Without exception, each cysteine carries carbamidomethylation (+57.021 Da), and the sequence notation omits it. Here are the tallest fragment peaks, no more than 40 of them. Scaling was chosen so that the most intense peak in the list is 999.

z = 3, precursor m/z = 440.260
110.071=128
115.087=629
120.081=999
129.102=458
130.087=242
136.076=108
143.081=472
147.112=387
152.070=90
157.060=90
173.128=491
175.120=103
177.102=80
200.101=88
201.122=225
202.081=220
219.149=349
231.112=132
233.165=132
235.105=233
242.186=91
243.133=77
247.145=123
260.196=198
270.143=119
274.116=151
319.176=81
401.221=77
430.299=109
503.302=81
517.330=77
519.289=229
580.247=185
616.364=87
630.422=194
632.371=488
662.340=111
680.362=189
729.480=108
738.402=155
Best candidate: SNLSSTVLELKK
Probability correct: 90%
PTMs: none
Elemental formula: C57H103N15O20
Monoisotopic mass: 1317.7504 Da
Share of listed intensity explained: 21%
Backbone bonds with an ion: 6 of 11
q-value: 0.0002
Organism: Saccharomyces cerevisiae
Stretches of unproven order: L3-T6, E9-K11
Peak assignments:
110.071=128 (none)
115.087=629 (none)
120.081=999 (none)
129.102=458 (y_1-H2O)
130.087=242 (y_1-NH3)
136.076=108 (none)
143.081=472 (none)
147.112=387 (y_1)
152.070=90 (none)
157.060=90 (none)
173.128=491 (none)
175.120=103 (none)
177.102=80 (none)
200.101=88 (none)
201.122=225 (none)
202.081=220 (b_2)
219.149=349 (none)
231.112=132 (none)
233.165=132 (none)
235.105=233 (none)
242.186=91 (none)
243.133=77 (none)
247.145=123 (none)
260.196=198 (none)
270.143=119 (none)
274.116=151 (none)
319.176=81 (none)
401.221=77 (none)
430.299=109 (none)
503.302=81 (none)
517.330=77 (y_4)
519.289=229 (none)
580.247=185 (none)
616.364=87 (y_11 2+)
630.422=194 (y_5)
632.371=488 (none)
662.340=111 (none)
680.362=189 (none)
729.480=108 (y_6)
738.402=155 (none)

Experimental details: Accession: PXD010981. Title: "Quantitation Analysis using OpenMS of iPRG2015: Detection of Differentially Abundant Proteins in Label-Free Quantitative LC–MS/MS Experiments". The analysed material came from Saccharomyces cerevisiae. Experimental condition: strain: S288c (ATCC 204508); material: tryptic digest of whole cells with spiked-in protein digests; spike-in mixture: sample 1. Proteins were cut into peptides with trypsin. MS2 spectra: HCD, acquired on Q Exactive.